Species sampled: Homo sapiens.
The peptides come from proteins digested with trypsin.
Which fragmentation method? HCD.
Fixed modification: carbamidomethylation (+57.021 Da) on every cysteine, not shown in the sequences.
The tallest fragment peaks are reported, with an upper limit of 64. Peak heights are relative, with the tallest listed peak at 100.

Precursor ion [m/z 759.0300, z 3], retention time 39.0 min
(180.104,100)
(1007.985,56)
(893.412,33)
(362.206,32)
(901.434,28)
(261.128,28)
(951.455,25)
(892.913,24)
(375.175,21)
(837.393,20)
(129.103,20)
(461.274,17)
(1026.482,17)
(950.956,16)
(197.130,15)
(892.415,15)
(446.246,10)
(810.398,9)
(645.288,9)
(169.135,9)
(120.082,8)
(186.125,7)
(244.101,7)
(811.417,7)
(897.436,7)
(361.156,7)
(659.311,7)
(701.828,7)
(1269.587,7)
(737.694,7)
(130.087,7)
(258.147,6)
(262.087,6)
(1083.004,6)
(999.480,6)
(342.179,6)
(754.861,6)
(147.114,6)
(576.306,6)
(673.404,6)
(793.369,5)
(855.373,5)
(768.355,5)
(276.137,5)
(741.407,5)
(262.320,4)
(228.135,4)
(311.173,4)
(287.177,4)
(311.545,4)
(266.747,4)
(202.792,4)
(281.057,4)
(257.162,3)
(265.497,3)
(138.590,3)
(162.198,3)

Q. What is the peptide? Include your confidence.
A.
#1 LM[Oxidation]NVQFQEDKESSFDVSQK, 99%

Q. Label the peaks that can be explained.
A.
- 147.114: y1+ +K
- 362.206: y3+ +SQ
- 461.274: y4+ +V
- 576.306: y5+ +D
- 810.398: y7+ +SF
- 897.436: y8+ +S
- 1026.482: y9+ +E
- 1269.587: y11+ +DK
- 837.393: y14++ +FQE
- 901.434: y15++ +Q
- 950.956: y16++ +V
- 1007.985: y17++ +N
- 261.128: b2+ +LM[Oxidation]
- 375.175: b3+ +N
- 129.103: y1-H2O+
- 130.087: y1-NH3+
- 257.162: y2-H2O+
- 258.147: y2-NH3+
- 793.369: y7-NH3+
- 754.861: y13-H2O++
- 892.415: y15-H2O++
- 892.913: y15-NH3++
- 999.480: y17-NH3++
- 197.130: b2-CH4SO+
- 311.173: b3-CH4SO+
- 768.355: b13-NH3++
- 737.694: prec-CH4SO+++
- 228.135: internal VQ
- 262.087: internal M[Oxidation]N
- 276.137: internal QF
- 342.179: internal NVQ
- 361.156: internal M[Oxidation]NV
- 120.082: Imm-F
- 893.412: y15-NH3++ iso1
- 951.455: y16++ iso1

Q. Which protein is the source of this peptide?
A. Centriolar and ciliogenesis-associated protein HYLS1 (HYLS1, Q96M11), residues 135 to 153.

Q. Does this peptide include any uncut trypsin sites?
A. 1 found, after K10.

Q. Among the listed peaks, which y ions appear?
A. y1, y3, y4, y5, y7, y8, y9, y11, y14, y15, y16 and y17.

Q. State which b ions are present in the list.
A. b2 and b3.